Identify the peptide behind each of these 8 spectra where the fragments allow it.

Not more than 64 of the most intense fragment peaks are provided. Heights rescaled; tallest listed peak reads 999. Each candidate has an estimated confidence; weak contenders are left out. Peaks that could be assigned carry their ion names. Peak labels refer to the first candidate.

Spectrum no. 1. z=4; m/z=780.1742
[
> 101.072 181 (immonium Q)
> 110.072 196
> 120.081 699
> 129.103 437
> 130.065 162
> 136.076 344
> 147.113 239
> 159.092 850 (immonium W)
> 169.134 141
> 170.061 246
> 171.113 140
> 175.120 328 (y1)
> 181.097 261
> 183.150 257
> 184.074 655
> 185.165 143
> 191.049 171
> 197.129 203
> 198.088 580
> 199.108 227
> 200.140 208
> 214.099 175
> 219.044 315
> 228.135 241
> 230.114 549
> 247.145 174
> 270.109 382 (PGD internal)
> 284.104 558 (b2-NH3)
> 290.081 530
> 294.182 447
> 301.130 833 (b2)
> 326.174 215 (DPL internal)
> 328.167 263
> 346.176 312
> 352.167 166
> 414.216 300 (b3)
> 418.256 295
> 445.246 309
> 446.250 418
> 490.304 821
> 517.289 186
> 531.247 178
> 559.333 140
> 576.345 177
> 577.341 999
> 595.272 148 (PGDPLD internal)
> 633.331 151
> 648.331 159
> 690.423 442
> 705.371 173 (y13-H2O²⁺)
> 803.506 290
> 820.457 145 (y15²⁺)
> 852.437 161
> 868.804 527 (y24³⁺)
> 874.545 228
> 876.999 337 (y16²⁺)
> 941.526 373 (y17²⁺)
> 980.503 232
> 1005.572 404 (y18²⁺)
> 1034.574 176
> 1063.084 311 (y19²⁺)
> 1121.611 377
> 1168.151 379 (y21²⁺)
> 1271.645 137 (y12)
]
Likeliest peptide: WNIVPGDPLDKEIVLRPLQMANAQATAR isolated at M+1
ID confidence: 90%
Modifications: none
Intensity explained: 32%
Source protein: U5 small nuclear ribonucleoprotein component (NCU02572, Q7SHP3)
Organism: Neurospora crassa

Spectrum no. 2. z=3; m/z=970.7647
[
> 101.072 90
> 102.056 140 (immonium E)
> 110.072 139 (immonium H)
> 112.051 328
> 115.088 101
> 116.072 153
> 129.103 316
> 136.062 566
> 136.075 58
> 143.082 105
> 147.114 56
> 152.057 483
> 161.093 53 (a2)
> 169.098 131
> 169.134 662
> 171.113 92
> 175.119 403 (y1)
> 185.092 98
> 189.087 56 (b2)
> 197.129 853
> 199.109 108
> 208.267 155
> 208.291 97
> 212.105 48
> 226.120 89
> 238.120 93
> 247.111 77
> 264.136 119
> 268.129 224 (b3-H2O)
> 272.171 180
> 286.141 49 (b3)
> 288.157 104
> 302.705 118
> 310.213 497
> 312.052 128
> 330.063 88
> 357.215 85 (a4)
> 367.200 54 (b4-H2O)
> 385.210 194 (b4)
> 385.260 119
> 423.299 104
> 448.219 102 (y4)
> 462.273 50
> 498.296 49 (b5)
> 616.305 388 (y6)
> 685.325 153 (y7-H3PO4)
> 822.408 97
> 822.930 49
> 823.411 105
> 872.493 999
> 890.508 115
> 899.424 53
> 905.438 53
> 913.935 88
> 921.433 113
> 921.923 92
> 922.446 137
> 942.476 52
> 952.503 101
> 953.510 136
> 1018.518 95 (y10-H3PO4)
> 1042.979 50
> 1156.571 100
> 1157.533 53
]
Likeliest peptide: STPVIITSSPSTHTESS[Phospho]PVHS[Phospho]PAGSER isolated at M+2
ID confidence: 40%
Also possible: STPVIITSSPSTHTES[Phospho]SPVHS[Phospho]PAGSER isolated at M+2 [20%]; STPVIITSSPSTHT[Phospho]ESSPVHS[Phospho]PAGSER isolated at M+2 [5%]; STPVIITSS[Phospho]PSTHTESSPVHS[Phospho]PAGSER isolated at M+2 [5%]
The peaks do not settle the modification site.

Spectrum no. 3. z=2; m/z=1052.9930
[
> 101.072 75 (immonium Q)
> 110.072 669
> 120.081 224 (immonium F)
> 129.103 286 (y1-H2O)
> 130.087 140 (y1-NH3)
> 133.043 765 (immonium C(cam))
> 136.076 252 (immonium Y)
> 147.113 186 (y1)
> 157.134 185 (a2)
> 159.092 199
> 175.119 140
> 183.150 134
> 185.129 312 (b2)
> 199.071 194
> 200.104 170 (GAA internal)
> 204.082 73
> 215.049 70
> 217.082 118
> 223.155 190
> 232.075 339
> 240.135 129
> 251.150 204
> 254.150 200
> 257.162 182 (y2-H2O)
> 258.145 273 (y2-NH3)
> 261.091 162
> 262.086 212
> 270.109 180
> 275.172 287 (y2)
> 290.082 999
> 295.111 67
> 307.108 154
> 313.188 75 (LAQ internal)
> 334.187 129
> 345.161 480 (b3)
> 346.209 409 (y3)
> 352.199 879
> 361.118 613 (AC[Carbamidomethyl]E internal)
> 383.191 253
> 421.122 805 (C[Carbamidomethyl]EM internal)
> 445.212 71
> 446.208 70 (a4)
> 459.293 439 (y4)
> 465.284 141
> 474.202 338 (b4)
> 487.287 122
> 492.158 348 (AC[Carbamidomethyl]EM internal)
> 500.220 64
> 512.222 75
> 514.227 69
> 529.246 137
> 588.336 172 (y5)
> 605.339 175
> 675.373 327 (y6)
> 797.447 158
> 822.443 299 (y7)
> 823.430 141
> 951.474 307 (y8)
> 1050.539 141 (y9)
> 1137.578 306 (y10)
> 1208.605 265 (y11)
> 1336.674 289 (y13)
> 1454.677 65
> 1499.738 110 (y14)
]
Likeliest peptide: IAC[Carbamidomethyl]EMYGAASVEFSELAQK isolated at M+1
ID confidence: 99%
Modifications: carbamidomethylation on C3
Intensity explained: 57%
Source protein: C-1-tetrahydrofolate synthase, cytoplasmic (NCU03877, V5IKQ3)
Organism: Neurospora crassa

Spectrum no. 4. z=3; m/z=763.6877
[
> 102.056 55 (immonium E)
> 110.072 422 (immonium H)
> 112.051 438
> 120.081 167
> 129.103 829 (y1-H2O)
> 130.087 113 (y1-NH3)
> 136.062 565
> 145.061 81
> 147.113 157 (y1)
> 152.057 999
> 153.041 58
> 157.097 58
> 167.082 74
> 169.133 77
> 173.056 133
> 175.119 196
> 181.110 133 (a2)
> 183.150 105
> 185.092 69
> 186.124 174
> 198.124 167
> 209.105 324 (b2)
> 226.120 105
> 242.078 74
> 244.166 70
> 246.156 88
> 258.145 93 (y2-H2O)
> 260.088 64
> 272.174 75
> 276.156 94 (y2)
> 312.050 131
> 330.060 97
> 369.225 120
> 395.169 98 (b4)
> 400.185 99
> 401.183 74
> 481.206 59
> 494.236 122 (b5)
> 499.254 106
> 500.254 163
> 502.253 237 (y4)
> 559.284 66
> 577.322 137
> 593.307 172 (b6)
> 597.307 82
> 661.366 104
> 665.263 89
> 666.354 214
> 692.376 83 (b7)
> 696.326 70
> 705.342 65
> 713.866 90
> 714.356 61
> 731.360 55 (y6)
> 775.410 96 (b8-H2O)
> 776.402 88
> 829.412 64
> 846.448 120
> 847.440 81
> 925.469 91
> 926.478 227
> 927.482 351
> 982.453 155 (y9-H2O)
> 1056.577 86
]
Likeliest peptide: HAGEVVVTEGKT[Phospho]PGDQTPEEK isolated at M+1
ID confidence: 80%
Also possible: HAGEVVVTEGKTPGDQT[Phospho]PEEK isolated at M+1 [5%]
The peaks do not settle the modification site.
Source protein: Urea active transporter (NCU09909, Q7S147)
Organism: Neurospora crassa

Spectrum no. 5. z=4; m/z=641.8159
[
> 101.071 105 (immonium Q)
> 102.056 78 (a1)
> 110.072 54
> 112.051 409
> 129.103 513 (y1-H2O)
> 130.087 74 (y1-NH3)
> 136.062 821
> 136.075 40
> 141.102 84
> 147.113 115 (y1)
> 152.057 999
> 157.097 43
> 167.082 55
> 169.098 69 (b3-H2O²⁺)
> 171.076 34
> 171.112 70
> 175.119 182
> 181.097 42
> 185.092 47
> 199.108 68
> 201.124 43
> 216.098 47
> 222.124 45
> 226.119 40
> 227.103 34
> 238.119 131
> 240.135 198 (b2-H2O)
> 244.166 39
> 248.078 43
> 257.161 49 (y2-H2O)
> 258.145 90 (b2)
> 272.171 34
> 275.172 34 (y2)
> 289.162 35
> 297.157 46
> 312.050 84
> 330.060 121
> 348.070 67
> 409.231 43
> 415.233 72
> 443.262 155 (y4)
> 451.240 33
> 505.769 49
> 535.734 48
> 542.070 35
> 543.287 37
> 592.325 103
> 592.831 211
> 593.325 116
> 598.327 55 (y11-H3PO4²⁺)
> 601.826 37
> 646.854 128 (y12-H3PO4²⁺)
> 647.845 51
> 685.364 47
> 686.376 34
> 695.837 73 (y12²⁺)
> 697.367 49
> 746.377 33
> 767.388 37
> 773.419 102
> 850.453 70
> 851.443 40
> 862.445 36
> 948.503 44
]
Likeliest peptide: EKPSTTNTNVTPTVSRPET[Phospho]PAQK isolated at M+1
ID confidence: 50%
Also possible: EKPSTTNTNVTPTVS[Phospho]RPETPAQK isolated at M+1 [20%]; EKPSTTNTNVTPT[Phospho]VSRPETPAQK isolated at M+1 [15%]
The peaks do not settle the modification site.
Source protein: General negative regulator of transcription subunit 4 (NCU04073, Q7RZE6)
Organism: Neurospora crassa

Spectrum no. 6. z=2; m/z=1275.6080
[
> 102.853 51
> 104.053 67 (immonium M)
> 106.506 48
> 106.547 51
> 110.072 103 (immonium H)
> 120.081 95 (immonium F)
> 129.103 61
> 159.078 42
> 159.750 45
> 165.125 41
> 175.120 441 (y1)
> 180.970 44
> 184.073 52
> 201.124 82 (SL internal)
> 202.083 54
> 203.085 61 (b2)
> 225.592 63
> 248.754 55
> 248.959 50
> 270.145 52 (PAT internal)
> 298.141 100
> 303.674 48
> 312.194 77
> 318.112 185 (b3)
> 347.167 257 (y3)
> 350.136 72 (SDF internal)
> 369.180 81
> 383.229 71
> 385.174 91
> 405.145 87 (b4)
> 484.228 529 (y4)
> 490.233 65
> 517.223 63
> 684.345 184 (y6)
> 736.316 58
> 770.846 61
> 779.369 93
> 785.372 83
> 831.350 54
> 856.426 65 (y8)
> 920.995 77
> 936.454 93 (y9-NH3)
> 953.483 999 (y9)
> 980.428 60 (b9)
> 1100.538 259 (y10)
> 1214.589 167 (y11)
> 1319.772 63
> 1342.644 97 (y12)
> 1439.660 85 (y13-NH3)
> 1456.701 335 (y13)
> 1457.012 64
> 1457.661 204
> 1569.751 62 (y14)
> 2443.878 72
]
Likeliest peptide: MADSLSDFLINQNFPATSIHGDR isolated at M+1
ID confidence: 98%
Modifications: none
Intensity explained: 68%
Source protein: ATP-dependent RNA helicase ded1 (drh-9, Q9P6U9)
Organism: Neurospora crassa

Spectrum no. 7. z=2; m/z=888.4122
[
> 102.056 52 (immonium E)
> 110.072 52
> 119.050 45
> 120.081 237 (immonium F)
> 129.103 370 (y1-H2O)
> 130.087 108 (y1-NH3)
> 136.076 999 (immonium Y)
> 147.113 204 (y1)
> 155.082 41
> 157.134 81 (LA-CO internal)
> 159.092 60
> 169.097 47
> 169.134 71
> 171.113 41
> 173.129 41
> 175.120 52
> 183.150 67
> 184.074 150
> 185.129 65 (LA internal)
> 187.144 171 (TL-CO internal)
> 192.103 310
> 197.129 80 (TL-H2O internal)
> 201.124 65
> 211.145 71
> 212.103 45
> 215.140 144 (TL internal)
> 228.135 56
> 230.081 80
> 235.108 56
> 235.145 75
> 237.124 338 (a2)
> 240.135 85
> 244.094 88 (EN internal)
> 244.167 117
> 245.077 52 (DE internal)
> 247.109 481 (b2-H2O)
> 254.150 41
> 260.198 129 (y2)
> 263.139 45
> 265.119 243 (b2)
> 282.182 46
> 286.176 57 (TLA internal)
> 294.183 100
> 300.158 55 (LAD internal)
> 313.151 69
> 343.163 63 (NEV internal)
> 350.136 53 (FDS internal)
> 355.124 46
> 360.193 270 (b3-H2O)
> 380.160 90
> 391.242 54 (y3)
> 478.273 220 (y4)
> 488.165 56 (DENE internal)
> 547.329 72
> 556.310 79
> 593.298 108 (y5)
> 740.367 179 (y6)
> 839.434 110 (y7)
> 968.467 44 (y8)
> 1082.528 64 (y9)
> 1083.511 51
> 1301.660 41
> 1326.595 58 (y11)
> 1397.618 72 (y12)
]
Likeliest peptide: YTLADENEVFDSMLK isolated at M+1
ID confidence: 99%
Modifications: none
Intensity explained: 70%
Source protein: Cullin binding protein CanA (NCU08875, V5IKW9)
Organism: Neurospora crassa

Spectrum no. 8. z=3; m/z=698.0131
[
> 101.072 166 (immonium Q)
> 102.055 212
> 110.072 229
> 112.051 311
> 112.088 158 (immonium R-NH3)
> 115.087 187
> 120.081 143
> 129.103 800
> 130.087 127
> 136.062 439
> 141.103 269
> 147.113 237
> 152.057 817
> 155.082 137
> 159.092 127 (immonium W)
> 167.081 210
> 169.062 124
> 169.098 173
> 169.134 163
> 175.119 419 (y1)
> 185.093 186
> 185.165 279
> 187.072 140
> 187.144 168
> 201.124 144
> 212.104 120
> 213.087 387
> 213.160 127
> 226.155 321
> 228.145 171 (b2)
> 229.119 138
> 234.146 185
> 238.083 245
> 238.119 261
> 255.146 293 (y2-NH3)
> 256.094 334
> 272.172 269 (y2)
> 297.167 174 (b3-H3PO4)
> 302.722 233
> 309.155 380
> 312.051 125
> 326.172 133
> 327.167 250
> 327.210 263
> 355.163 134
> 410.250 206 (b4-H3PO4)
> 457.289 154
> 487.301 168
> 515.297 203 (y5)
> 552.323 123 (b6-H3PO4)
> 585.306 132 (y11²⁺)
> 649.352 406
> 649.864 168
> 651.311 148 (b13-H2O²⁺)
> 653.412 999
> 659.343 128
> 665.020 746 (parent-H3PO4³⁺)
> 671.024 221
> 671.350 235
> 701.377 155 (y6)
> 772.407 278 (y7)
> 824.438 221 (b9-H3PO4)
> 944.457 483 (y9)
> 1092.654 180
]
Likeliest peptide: RAS[Phospho]LAASQGPKGDAWSGVPR isolated at M+1
ID confidence: 90%
Modifications: phosphorylation on S3
Intensity explained: 27%
Source protein: Vacuolar protein sorting-associated protein 17 (NCU07020, Q7S9B5)
Organism: Neurospora crassa

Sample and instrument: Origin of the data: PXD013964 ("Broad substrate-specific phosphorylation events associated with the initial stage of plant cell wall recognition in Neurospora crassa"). Material from Neurospora crassa was analysed. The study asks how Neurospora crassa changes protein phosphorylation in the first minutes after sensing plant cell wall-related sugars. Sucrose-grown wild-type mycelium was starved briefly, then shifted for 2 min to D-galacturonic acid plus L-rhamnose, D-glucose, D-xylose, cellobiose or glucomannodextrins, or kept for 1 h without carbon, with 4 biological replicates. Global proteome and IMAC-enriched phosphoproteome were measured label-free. Protease: trypsin. Spectra were acquired on Q Exactive.